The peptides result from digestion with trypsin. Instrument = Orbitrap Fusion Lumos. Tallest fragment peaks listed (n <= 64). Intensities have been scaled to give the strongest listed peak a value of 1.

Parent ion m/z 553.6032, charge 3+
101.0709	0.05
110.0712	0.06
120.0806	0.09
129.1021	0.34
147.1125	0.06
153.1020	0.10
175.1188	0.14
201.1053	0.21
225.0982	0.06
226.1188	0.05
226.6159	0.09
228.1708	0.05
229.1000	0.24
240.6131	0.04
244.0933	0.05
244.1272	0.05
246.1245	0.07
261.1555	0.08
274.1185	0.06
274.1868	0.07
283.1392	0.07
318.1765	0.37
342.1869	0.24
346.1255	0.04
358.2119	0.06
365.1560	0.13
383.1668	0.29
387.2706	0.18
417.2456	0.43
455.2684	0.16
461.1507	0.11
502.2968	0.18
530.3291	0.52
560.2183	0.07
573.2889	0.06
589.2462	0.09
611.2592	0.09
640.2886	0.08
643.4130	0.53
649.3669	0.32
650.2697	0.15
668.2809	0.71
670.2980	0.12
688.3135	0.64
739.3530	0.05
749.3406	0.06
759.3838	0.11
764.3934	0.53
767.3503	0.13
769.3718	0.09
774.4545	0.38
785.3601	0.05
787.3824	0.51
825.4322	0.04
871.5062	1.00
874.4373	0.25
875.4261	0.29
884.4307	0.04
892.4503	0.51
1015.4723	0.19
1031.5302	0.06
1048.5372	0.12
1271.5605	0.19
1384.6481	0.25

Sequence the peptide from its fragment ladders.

The precursor's neutral mass is 1657.788 Da, given m/z 553.6032 and charge 3+.

y ladder, starting at 19.018 for water plus a proton, read from the C-terminus:
y1 175.1188: +156.1010 = R
y2 274.1868: +99.0680 = V
y3 387.2706: +113.0838 = L/I
y4 502.2968: +115.0262 = D
y5 649.3669: +147.0701 = F
y6 764.3934: +115.0265 = D
y7 892.4503: +128.0569 = Q
y(n) 1048.5372: +156.0869 = a gap consistent with R, or G + V
Gap from the last y ion to MH+: 610.26 = unidentified residues

Starting from a proton (1.007), the b series reads from the N-terminus:
b2 225.0982: +224.0909 = a gap consistent with H + S
b4 383.1668: +158.0686 = a gap consistent with A + S, or G + T
b6 611.2592: +228.0924 = a gap consistent with D + L/I, or E + V, or M + P, or N + N
b7 668.2809: +57.0217 = G
b8 767.3503: +99.0694 = V

From these steps alone: {224.0909}{158.0686}{228.0924}GVQDFDLVR. Mass does not tell L from I, so L stands for either.

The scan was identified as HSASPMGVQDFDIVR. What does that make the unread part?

The gap of 224.0909 is HS, calculated 224.091.
The gap of 158.0686 is AS, calculated 158.069.
The gap of 228.0924 is PM, calculated 228.093.
Peptide mass: 1657.788 Da (calculated).

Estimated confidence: high
Fragment annotation: 101.0709 immonium Q | 110.0712 immonium H | 120.0806 immonium F | 175.1188 y1+ | 225.0982 b2+ | 240.6131 b5++ | 274.1868 y2+ | 365.1560 b4-H2O+ | 383.1668 b4+ | 387.2706 y3+ | 502.2968 y4+ | 611.2592 b6+ | 640.2886 a7+ | 649.3669 y5+ | 650.2697 b7-H2O+ | 668.2809 b7+ | 739.3530 a8+ | 749.3406 b8-H2O+ | 764.3934 y6+ | 767.3503 b8+ | 874.4373 y7-H2O+ | 875.4261 y7-NH3+ | 892.4503 y7+ | 1048.5372 y9+